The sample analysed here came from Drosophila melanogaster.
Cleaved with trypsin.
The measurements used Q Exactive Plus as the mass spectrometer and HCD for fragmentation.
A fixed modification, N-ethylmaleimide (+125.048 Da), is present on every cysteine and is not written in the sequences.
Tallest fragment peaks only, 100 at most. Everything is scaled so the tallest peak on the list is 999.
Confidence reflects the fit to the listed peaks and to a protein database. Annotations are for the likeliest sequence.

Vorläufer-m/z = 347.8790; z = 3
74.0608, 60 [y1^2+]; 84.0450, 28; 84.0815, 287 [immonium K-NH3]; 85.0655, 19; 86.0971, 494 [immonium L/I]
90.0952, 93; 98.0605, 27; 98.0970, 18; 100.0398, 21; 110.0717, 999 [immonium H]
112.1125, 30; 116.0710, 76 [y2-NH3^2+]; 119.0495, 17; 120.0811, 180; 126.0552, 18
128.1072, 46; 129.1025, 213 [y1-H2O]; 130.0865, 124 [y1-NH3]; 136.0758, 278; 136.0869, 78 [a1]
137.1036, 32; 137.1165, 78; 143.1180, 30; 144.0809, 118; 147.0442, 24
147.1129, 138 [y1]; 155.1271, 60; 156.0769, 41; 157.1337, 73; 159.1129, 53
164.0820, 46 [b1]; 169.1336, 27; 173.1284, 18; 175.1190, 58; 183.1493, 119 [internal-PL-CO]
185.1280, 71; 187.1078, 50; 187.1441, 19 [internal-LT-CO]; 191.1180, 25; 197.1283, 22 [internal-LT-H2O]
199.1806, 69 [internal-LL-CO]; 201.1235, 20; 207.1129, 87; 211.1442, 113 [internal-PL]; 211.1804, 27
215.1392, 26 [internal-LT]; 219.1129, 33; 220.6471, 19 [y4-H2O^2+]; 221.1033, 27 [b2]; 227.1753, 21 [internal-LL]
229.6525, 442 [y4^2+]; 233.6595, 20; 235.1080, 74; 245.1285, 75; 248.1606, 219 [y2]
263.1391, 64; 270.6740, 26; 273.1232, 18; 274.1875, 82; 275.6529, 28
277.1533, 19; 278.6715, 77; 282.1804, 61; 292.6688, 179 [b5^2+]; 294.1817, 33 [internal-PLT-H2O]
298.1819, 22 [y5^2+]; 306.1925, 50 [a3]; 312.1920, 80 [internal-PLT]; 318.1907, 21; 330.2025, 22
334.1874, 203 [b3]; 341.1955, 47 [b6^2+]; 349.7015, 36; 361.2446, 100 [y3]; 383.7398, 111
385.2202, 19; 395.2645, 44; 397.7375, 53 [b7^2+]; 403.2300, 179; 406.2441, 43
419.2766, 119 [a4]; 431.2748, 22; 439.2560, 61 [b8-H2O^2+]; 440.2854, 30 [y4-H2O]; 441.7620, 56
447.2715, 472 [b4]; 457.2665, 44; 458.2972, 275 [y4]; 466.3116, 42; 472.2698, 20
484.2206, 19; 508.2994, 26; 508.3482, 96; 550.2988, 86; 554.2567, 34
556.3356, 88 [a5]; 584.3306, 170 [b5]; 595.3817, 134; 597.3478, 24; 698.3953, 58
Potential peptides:
1. [Delta:H(2)C(2)]-HGLLHPLTK (0.90)
Error: +2.0 ppm | Share of listed intensity explained: 62% | Backbone bonds with an ion: 8 of 8 | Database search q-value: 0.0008 | Protein match: Ligatin (eIF2D, Q9GU72) | Taxon: Drosophila melanogaster | Precursor neutral mass: 1040.615 Da